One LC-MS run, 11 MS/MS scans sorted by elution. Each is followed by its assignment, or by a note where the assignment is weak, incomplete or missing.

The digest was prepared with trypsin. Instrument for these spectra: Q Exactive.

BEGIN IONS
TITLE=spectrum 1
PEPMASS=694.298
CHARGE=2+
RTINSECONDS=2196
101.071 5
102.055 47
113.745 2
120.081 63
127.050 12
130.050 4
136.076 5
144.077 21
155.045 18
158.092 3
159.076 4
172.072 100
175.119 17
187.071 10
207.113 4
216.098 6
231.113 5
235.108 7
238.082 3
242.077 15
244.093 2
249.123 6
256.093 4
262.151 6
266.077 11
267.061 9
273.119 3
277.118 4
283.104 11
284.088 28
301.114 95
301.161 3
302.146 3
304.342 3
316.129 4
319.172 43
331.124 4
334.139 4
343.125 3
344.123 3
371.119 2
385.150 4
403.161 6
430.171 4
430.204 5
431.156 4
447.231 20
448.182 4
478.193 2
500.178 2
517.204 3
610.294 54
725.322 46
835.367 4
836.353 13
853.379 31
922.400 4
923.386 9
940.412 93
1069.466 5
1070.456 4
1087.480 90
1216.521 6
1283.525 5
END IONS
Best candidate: NGEFSQDYQGSR
Confidence: 99%
Also possible: none
Ion assignments: y(1) +R (175.119), y(2) +S (262.151), y(3) +G (319.172), y(4) +Q (447.231), y(5) +Y (610.294), y(6) +D (725.322), y(7) +Q (853.379), y(8) +S (940.412), y(9) +F (1087.480), y(10) +E (1216.521), b(2) +NG (172.072), b(3) +E (301.114), b(4) +F (448.182), y(1)-NH3 (158.092), y(3)-H2O (301.161), y(3)-NH3 (302.146), y(4)-NH3 (430.204), y(7)-H2O (835.367), y(7)-NH3 (836.353), y(8)-H2O (922.400), y(8)-NH3 (923.386), y(9)-H2O (1069.466), y(9)-NH3 (1070.456), b(2)-NH3 (155.045), b(3)-H2O (283.104), b(3)-NH3 (284.088), b(4)-H2O (430.171), b(4)-NH3 (431.156), b(5)-H2O (517.204), a(2) (144.077), a(3) (273.119), int(GE-CO) (159.076), int(GE) (187.071), int(FS-CO) (207.113), int(SQ) (216.098), int(FS) (235.108), int(QD) (244.093), int(EF-CO) (249.123), int(EF) (277.118), int(GEF-H2O) (316.129), int(SQD) (331.124), int(GEF) (334.139), int(FSQD) (478.193), imm. Q (101.071), imm. E (102.055), imm. F (120.081), imm. Y (136.076)

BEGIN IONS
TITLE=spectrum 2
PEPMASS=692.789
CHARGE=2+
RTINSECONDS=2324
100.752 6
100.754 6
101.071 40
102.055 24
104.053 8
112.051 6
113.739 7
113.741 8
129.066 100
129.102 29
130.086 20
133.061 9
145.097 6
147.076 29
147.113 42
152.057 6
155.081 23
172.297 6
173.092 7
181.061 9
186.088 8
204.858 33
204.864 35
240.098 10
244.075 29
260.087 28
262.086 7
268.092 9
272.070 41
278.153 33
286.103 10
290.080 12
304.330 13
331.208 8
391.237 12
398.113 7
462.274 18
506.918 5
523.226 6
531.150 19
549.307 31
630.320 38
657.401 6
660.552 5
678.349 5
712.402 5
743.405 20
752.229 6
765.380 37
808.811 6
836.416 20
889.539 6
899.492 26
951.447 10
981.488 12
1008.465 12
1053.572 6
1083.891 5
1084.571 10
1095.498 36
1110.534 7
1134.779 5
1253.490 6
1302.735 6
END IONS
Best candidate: EC(+57.02)SGDASESALMK
Confidence: 99%
Also possible: none
Ion assignments: y(1) +K (147.113), y(2) +M (278.153), y(3) +L (391.237), y(4) +A (462.274), y(5) +S (549.307), y(6) +E (678.349), y(7) +S (765.380), y(8) +A (836.416), y(9) +D (951.447), y(10) +G (1008.465), y(11) +S (1095.498), b(2) +EC(+57.02) (290.080), y(1)-H2O (129.102), y(1)-NH3 (130.086), b(2)-H2O (272.070), b(5)-H2O (531.150), a(1) (102.055), a(2) (262.086), int(SGD) (260.087), imm. M (104.053)

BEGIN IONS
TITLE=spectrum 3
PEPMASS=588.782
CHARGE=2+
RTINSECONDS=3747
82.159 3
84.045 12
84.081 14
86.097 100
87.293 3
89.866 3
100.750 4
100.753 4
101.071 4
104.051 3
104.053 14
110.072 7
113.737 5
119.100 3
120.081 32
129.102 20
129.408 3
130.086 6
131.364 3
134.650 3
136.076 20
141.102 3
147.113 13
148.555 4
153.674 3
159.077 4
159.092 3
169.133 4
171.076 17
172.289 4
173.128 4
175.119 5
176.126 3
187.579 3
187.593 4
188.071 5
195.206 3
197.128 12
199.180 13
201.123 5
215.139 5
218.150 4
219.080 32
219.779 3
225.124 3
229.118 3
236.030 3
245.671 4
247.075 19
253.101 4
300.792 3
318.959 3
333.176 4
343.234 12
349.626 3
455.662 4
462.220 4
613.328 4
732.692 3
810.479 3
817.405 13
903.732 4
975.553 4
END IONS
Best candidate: DMINQLEDAK
Confidence: 99%
Also possible: none
Ion assignments: y(1) +K (147.113), y(2) +A (218.150), y(3) +D (333.176), y(4) +E (462.220), y(7) +NQL (817.405), b(2) +DM (247.075), y(1)-H2O (129.102), y(1)-NH3 (130.086), y(2)-NH3 (201.123), a(2) (219.080), imm. E-H2O (84.045), imm. K-NH3 (84.081), imm. L/I (86.097), imm. Q (101.071), imm. M (104.053)

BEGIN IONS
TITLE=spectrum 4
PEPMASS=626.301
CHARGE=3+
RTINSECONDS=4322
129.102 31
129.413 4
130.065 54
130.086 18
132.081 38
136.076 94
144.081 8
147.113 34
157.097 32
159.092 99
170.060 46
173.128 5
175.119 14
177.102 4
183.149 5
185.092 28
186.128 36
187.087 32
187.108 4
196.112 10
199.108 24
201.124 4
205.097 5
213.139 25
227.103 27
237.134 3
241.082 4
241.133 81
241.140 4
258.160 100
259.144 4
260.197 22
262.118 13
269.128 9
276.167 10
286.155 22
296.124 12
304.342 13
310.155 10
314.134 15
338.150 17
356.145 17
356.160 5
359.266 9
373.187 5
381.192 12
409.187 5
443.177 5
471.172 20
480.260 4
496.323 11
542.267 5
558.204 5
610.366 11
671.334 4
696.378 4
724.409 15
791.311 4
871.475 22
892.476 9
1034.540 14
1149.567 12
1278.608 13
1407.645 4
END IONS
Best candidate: WVSPEEDYFNNHVLK
Confidence: 99%
Also possible: none
Ion assignments: y(1) +K (147.113), y(2) +L (260.197), y(3) +V (359.266), y(4) +H (496.323), y(5) +N (610.366), y(6) +N (724.409), y(7) +F (871.475), y(8) +Y (1034.540), y(9) +D (1149.567), y(10) +E (1278.608), y(11) +E (1407.645), b(2) +WV (286.155), b(3) +S (373.187), y(1)-H2O (129.102), y(1)-NH3 (130.086), a(2) (258.160), int(SP-CO) (157.097), int(SP) (185.092), int(VS) (187.108), int(PE-CO) (199.108), int(PE) (227.103), int(HV) (237.134), int(FN) (262.118), int(SPE-H2O) (296.124), int(SPE) (314.134), int(PEE) (356.145), int(SPEE) (443.177), int(PEED) (471.172), imm. Y (136.076), imm. W (159.092)

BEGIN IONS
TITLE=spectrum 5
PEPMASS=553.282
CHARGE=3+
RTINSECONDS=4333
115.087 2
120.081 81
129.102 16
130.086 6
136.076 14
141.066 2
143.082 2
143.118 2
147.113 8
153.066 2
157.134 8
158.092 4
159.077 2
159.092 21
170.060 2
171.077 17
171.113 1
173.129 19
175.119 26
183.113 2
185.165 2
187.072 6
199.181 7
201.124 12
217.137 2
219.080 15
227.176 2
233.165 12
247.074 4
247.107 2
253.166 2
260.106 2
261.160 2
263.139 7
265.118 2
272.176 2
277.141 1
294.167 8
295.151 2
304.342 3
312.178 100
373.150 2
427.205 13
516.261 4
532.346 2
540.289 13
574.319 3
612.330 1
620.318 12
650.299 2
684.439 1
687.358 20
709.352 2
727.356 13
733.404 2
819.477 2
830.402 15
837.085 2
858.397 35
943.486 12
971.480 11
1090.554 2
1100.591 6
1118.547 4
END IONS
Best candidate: DMLRPGGMLFIDHR
Confidence: 99%
Also possible: none
Ion assignments: y(1) +R (175.119), y(2) +H (312.178), y(3) +D (427.205), y(4) +I (540.289), y(5) +F (687.358), b(2) +DM (247.074), b(4) +LR (516.261), b(7) +PGG (727.356), b(8) +M (858.397), b(9) +L (971.480), b(10) +F (1118.547), y(1)-NH3 (158.092), y(2)-H2O (294.167), y(2)-NH3 (295.151), b(7)-H2O (709.352), a(2) (219.080), a(8) (830.402), a(9) (943.486), a(10) (1090.554), int(LF-CO) (233.165), int(LF) (261.160), imm. F (120.081)

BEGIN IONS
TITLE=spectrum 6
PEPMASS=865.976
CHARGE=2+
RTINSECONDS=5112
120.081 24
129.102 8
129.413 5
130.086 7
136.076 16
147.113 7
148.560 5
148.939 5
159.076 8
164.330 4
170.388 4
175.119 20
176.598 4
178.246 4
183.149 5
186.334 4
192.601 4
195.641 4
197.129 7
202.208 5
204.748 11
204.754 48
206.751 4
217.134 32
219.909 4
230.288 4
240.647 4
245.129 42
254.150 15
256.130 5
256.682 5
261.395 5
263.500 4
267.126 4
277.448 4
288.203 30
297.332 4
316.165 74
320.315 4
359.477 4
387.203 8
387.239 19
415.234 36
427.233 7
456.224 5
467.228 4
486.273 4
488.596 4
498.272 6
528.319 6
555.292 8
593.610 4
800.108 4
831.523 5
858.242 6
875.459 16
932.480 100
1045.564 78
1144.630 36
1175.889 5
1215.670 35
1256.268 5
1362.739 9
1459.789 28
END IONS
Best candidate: ASIPFAVIGSNSVAEIR
Confidence: 99%
Also possible: none
Ion assignments: y(1) +R (175.119), y(2) +I (288.203), y(8) (875.459), y(9) +G (932.480), y(10) +I (1045.564), y(11) +V (1144.630), y(12) +A (1215.670), y(13) +F (1362.739), y(14) +P (1459.789), b(2) +AS (159.076), b(3)-H2O (254.150), b(5)-H2O (498.272), int(PF-CO) (217.134), int(PF) (245.129), int(PFA) (316.165), int(PFAV) (415.234), int(PFAVI) (528.319), imm. F (120.081)

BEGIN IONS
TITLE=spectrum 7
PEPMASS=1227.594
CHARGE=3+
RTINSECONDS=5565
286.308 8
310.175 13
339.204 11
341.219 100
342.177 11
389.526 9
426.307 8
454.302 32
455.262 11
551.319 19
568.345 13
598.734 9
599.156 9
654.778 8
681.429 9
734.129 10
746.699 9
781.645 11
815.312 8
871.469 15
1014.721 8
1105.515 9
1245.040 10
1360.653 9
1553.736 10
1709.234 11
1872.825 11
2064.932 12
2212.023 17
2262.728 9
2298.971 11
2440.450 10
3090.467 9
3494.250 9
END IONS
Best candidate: ILNINLGQEEEFAPLQGQC(+57.02)FEYTDREYLYK
Confidence: 60%
Also possible: none
Ion assignments: y(2) +YK (310.175), y(6) (871.469), y(17)++ (1105.515), b(3) +ILN (341.219), b(4) +I (454.302), b(5) +N (568.345), b(6) +L (681.429), b(5)-NH3 (551.319), a(4) (426.307), int(PLQ) (339.204), int(NIN) (342.177), int(LNIN) (455.262)

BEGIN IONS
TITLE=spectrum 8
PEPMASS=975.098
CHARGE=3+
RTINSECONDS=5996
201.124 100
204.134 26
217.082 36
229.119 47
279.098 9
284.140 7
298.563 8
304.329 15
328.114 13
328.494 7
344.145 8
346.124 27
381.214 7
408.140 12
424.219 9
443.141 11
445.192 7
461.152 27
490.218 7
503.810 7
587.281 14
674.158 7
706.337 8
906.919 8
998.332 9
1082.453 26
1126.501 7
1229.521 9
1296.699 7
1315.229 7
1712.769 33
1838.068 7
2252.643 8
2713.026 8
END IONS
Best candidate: DLDTEDYYPVPWSLFHENDYGYGK
Confidence: 90%
Also possible: none
Ion assignments: y(2) +GK (204.134), y(4) +GY (424.219), y(5) +Y (587.281), y(9) (1082.453), y(10) +F (1229.521), y(14) (1712.769), b(2) +DL (229.119), b(3) +D (344.145), b(4) +T (445.192), a(2) (201.124), int(DT) (217.082), int(DY) (279.098), int(PW) (284.140), int(DTE-H2O) (328.114), int(DTE) (346.124), int(EDY) (408.140), int(DTED) (461.152)

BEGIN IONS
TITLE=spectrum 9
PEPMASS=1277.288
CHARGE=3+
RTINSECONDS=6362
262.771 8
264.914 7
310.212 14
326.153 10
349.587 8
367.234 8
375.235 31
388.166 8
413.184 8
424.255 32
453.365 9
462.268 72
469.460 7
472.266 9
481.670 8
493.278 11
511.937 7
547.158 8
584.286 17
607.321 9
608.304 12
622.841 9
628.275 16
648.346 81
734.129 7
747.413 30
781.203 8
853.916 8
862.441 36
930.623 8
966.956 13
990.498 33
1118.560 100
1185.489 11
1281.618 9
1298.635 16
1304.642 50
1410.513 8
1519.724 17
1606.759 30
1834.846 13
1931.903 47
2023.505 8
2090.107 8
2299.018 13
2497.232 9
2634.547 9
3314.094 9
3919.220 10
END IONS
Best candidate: SNGLGPVLSGNTAFPVINC(+57.02)PPMSSQWGAQDVWSSLR
Confidence: 90%
Also possible: none
Ion assignments: y(3) +SLR (375.235), y(4) +S (462.268), y(5) +W (648.346), y(6) +V (747.413), y(7) +D (862.441), y(8) +Q (990.498), y(10) +GA (1118.560), y(11) +W (1304.642), y(13) +SQ (1519.724), y(14) +S (1606.759), y(16) +PM (1834.846), y(17) +P (1931.903), b(7)-H2O (607.321), b(7)-NH3 (608.304), b(14)-NH3 (1298.635), int(PVL) (310.212), int(PPM) (326.153), int(LGPV) (367.234), int(INC(+57.02)) (388.166), int(PPMS) (413.184), int(PVIN) (424.255), int(PVINC(+57.02)) (584.286), int(PPMSSQ) (628.275)

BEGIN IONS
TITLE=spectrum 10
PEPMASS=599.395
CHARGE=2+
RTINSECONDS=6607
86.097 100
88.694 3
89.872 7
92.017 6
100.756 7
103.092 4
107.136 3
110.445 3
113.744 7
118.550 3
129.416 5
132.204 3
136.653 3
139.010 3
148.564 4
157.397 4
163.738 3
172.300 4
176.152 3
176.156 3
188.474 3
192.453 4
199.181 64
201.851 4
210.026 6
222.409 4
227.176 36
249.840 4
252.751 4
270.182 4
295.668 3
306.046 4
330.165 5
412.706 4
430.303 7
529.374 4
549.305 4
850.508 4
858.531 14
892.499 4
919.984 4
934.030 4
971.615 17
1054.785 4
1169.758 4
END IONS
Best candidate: ILLSELVGLLK
Confidence: 90%
Also possible: none
Ion assignments: y(4) (430.303), y(5) +V (529.374), y(8) +SEL (858.531), y(9) +L (971.615), b(2) +IL (227.176), a(2) (199.181), int(LVG) (270.182), int(LSE) (330.165), imm. L/I (86.097)

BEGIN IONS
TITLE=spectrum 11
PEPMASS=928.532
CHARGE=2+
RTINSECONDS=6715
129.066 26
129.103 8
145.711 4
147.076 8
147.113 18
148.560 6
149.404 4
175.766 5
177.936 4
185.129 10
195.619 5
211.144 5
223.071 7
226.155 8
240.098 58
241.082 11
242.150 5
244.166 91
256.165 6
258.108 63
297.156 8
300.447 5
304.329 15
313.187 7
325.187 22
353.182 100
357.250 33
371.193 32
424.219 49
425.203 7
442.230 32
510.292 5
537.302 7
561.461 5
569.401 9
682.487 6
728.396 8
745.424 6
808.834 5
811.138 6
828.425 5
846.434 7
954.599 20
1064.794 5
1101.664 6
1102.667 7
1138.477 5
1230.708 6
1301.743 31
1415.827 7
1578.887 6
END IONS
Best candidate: EQLAIAEFANSLLVIPK
Confidence: 99%
Also possible: none
Ion assignments: y(1) +K (147.113), y(2) +P (244.166), y(3) +I (357.250), y(5) +LV (569.401), y(6) +L (682.487), y(9) +ANS (954.599), y(10) +F (1101.664), y(11) +E (1230.708), y(12) +A (1301.743), b(2) +EQ (258.108), b(3) +L (371.193), b(4) +A (442.230), y(1)-H2O (129.103), y(2)-H2O (226.155), b(2)-H2O (240.098), b(2)-NH3 (241.082), b(3)-H2O (353.182), b(4)-H2O (424.219), b(4)-NH3 (425.203), b(5)-H2O (537.302), int(LA) (185.129), int(IP) (211.144), int(QL) (242.150), int(AIA) (256.165), int(QLA) (313.187), y(10) 13C (1102.667)